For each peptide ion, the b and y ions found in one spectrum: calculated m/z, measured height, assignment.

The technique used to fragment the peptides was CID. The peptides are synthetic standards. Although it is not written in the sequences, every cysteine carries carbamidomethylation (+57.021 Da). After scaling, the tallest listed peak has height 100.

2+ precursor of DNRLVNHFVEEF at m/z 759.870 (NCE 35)
295.129 1 y2
386.178 2 b3
424.171 2 y3
425.220 12 b7(2+)
499.262 36 b4
523.240 2 y4
548.288 30 b9(2+)
598.331 19 b5
612.810 62 b10(2+)
645.336 27 y10(2+)
670.308 6 y5
677.331 100 b11(2+)
702.357 48 y11(2+)
712.374 15 b6
807.367 9 y6
849.433 24 b7
921.410 10 y7
996.501 22 b8
1020.479 2 y8
1095.569 23 b9
1133.563 1 y9
1224.612 3 b10
1289.664 3 y10

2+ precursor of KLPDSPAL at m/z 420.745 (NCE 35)
132.102 18 y1
203.139 3 y2
227.637 3 b4(2+)
242.186 53 b2
300.192 22 y3
319.679 9 b6(2+)
339.239 3 b3
355.198 24 b7(2+)
387.224 10 y4
454.266 8 b4
502.251 4 y5
541.298 21 b5
599.304 96 y6
638.351 4 b6
709.388 100 b7
712.388 1 y7

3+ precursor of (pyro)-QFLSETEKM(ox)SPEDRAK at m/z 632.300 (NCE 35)
245.143 19 y4(2+)
358.190 16 y6(2+)
372.192 9 b3
374.251 9 y3
401.706 5 y7(2+)
459.224 7 b4
473.729 2 b8(2+)
475.224 6 y8(2+)
489.278 7 y4
539.271 17 y9(2+)
547.247 5 b9(2+)
588.266 5 b5
590.763 3 b10(2+)
603.793 12 y10(2+)
618.321 8 y5
654.317 30 y11(2+)
689.314 9 b6
715.373 33 y6
718.838 34 y12(2+)
762.354 100 y13(2+)
802.405 10 y7
818.357 9 b7
839.375 2 b14(2+)
874.893 7 b15(2+)
946.452 2 b8
949.441 3 y8
1093.487 3 b9
1180.519 4 b10
1521.641 1 b13

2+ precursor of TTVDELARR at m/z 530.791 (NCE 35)
175.119 18 y1
203.103 7 b2
258.174 8 y4(2+)
322.696 100 y5(2+)
331.220 2 y2
380.209 7 y6(2+)
402.257 5 y3
417.198 6 b4
429.743 11 y7(2+)
480.267 6 y8(2+)
515.341 10 y4
546.241 1 b5
644.384 9 y5
759.411 2 y6
858.479 2 y7
886.463 21 b8